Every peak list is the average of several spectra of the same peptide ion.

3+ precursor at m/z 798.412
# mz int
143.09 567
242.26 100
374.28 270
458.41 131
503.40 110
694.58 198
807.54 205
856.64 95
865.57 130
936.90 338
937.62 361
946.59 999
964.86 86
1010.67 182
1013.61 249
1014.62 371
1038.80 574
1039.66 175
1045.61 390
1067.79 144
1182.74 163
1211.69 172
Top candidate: GLFSVQNHQLSHVTEDVQNLK (90%)
Calculated mass: 2392.2135 Da
Share of listed intensity explained: 67%
Bond coverage: 6 of 20
Order taken from the database: G1-F3, S4-S11, T14-Q18, L20-K21
Assigned peaks: 143.09 = a2, 242.26 = y2-18, 374.28 = y3, 865.57 = b8-18, 937.62 = b17-18(2+), 946.59 = y8, 1010.67 = b18(2+), 1038.80 = y18(2+), 1045.61 = y9, 1067.79 = b19(2+), 1182.74 = y10, 1211.69 = b11

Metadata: The sample analysed here came from Zea mays. The fragments were produced by HCD. Fragments were measured at unit resolution, so match them within 0.5 m/z.